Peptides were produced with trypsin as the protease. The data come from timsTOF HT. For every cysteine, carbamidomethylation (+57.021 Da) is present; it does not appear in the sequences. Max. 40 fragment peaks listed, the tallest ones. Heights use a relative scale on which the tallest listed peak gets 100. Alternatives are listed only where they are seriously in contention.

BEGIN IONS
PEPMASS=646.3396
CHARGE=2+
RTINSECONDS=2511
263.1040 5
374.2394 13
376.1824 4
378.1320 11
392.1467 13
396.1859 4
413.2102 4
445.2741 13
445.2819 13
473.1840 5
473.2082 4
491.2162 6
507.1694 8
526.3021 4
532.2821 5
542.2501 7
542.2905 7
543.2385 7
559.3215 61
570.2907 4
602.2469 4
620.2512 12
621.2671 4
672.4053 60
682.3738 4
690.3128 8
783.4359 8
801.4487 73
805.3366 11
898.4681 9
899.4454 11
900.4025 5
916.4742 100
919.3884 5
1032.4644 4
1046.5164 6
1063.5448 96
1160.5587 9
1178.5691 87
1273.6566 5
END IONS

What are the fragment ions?
y3 +NIK = 374.2394; y4 +A = 445.2741; y5 +N = 559.3215; y6 +L = 672.4053; y7 +E = 801.4487; y8 +D = 916.4742; y9 +F = 1063.5448; y9++ = 532.2821; y10 +D = 1178.5691; b3 +IDF = 376.1824; b4 +D = 491.2162; b5 +E = 620.2512; b9 = 1032.4644; y5-NH3 = 542.2905; y7-H2O = 783.4359; y8-H2O = 898.4681; y8-NH3 = 899.4454; y9-NH3 = 1046.5164; y10-H2O = 1160.5587; b4-H2O = 473.2082; b5-H2O = 602.2469; b8-H2O = 900.4025; internal DF = 263.1040; internal DFD = 378.1320; internal FDE = 392.1467; internal DFDE = 507.1694

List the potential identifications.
{"IDFDELNANIK": "90%"}

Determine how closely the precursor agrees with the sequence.
The m/z calculates to 646.3301, so the error is +14.7 ppm.